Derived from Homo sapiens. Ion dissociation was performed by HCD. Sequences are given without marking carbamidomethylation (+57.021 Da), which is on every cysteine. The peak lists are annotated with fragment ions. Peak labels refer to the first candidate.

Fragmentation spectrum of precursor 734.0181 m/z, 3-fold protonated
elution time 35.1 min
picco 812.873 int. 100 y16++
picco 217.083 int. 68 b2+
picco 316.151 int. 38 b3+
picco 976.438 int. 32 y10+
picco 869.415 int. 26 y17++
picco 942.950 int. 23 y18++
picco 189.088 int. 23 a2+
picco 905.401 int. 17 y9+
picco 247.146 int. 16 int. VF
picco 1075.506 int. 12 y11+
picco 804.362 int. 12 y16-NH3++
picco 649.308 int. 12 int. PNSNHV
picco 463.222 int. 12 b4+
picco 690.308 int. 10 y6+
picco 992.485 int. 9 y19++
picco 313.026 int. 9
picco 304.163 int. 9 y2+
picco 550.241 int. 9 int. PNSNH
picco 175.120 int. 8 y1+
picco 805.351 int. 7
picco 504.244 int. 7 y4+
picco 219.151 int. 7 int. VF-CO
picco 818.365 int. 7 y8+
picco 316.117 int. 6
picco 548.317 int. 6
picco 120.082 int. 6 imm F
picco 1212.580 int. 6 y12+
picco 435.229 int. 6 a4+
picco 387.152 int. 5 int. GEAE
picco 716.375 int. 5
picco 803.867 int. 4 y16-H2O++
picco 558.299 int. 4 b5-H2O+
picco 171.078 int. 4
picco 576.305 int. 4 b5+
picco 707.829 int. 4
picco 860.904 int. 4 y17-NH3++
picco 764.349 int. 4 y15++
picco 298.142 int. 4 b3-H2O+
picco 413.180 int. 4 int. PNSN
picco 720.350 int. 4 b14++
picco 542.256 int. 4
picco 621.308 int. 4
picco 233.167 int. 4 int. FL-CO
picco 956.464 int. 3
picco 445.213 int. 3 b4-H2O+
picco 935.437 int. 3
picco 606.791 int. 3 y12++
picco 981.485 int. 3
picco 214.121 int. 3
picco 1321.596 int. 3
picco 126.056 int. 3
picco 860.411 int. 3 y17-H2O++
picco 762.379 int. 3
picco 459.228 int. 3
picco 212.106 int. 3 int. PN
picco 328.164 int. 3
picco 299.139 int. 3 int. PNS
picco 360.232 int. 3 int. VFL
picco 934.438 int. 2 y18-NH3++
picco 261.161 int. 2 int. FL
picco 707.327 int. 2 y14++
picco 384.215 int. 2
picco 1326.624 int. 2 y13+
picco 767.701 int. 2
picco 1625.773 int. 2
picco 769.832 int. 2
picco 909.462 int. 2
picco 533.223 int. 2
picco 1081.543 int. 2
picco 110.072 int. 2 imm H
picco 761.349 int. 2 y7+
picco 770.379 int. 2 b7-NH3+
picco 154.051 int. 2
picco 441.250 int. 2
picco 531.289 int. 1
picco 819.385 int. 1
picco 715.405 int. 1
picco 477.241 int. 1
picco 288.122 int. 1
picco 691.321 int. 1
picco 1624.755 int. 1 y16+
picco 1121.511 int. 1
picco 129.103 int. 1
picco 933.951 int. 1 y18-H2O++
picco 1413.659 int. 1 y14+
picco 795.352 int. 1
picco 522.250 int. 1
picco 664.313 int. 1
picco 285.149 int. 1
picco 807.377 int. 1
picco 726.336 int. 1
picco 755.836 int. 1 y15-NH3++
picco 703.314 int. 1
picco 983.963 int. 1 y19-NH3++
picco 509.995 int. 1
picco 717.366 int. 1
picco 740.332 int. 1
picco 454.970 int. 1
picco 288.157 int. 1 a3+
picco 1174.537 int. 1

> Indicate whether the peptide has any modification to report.
No, nothing to report.

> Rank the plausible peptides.
SEVFLPNSNHVASGAGEAEER
Conf.: secure, 99%

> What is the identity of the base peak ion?
The annotation at m/z 812.873 is y16++, which stands for the last 16 residues (PNSNHVASGAGEAEER), charge 2+.

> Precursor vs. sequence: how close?
The calculated m/z comes out at 734.0137, for an error of +6.0 ppm.

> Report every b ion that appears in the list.
b2, b3, b4, b5 and b14.

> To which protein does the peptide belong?
Protein PML (PML, P29590), residues 535 to 555.